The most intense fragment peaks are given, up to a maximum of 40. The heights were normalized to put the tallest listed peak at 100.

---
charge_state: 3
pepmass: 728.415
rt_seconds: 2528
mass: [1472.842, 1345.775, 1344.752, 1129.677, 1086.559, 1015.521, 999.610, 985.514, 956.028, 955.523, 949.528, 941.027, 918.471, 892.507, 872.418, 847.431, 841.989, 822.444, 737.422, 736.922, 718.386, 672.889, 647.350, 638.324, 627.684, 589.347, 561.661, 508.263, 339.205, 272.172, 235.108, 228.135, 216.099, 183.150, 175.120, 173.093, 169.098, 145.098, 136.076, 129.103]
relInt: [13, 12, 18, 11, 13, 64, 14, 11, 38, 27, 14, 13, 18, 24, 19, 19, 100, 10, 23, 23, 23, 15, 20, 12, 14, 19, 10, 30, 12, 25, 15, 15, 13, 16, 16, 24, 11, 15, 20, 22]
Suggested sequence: TAINTPIQGSAADIIKLAMVR (confidence 0.99)
Formula: C95H167N27O29S
Explained intensity: 53%
Bonds covered: 10 of 20
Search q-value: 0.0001
Protein match: DNA polymerase I (polA, A0A1M6FAG6)
Residues whose order the peaks leave open: T1-A2, P6-I7, G9-A11, A12-K16, L17-M19
Annotated peaks:
175.12 → y(1) +R
589.35 → y(5)
1129.68 → y(10)
1344.75 → y(13) +GSA
672.89 → y(13)^2
1472.84 → y(14) +Q
736.92 → y(14)^2
841.99 → y(16)^2 +PI
892.51 → y(17)^2 +T
949.53 → y(18)^2 +N
173.09 → b(2) +TA
955.52 → b(19)^2
941.03 → y(18)-NH3^2
822.44 → b(8)-NH3
145.10 → a(2)
216.10 → internal NT
228.14 → internal IN
339.21 → internal PIQ
737.42 → y(14)^2 13C
956.03 → b(19)^2 13C

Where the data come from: Source species: Desulfofundulus sp. TPOSR. Experimental condition: strain: TPOSR (DSM 110707); genome: GCF_011393055.1; material: cells; treatment: lactate (20 mM) as electron donor; time: mid-exponential phase. Cleavage enzyme: trypsin. Instrument = Orbitrap Exploris 480; fragmentation = HCD.